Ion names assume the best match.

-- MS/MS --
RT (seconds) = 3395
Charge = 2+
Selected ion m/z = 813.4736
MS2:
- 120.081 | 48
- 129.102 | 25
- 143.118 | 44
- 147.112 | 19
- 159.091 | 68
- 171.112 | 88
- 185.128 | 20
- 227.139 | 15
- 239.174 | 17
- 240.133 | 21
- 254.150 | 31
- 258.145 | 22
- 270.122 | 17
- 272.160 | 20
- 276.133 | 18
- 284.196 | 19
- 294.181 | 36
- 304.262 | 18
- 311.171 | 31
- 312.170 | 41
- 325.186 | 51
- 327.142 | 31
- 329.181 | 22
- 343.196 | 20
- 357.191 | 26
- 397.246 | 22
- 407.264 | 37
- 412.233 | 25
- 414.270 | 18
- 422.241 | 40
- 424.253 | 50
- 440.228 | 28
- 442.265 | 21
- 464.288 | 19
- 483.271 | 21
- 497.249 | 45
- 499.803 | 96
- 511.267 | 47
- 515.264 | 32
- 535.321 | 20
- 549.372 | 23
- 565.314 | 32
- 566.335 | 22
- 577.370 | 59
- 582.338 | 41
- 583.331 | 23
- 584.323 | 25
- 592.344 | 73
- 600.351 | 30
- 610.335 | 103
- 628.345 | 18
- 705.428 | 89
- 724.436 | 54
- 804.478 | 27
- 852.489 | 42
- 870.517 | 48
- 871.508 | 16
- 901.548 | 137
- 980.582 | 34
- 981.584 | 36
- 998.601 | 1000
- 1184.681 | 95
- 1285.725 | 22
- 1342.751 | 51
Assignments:
  147.112 y1+ +K
  422.241 y3+ +FQ
  535.321 y4+ +L
  592.344 y5+ +G
  705.428 y6+ +L
  901.548 y8+ +PV
  998.601 y9+ +P
  499.803 y9++
  1184.681 y10+ +W
  1285.725 y11+ +T
  1342.751 y12+ +G
  171.112 b2+ +VA
  284.196 b3+ +L
  442.265 b5+ +GT
  628.345 b6+ +W
  129.102 y1-H2O+
  258.145 y2-NH3+
  981.584 y9-NH3+
  424.253 b5-H2O+
  610.335 b6-H2O+
  143.118 a2+
  414.270 a5+
  600.351 a6+
  185.128 internal AL
  254.150 internal LGT-H2O
  272.160 internal LGT
  276.133 internal FQ
  294.181 internal PPV
  343.196 internal ALGT
  407.264 internal PPVL
  464.288 internal PPVLG
  577.370 internal PPVLGL
  120.081 F immonium
  159.091 W immonium
Interpretation: VALGTWPPVLGLFQK (99%)
Elemental formula: C80H124N18O18
Precursor mass error: -0.9 ppm
Share of listed intensity explained: 73%
Backbone bonds with an ion: 11 of 14
Protein's organism: Toxoplasma gondii
Neutral mass: 1624.933 Da

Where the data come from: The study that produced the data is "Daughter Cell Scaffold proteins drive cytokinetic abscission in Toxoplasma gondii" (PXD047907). Sampled organism(s): Toxoplasma gondii GT1. Protease for the digest: trypsin. The spectra were recorded on Q Exactive.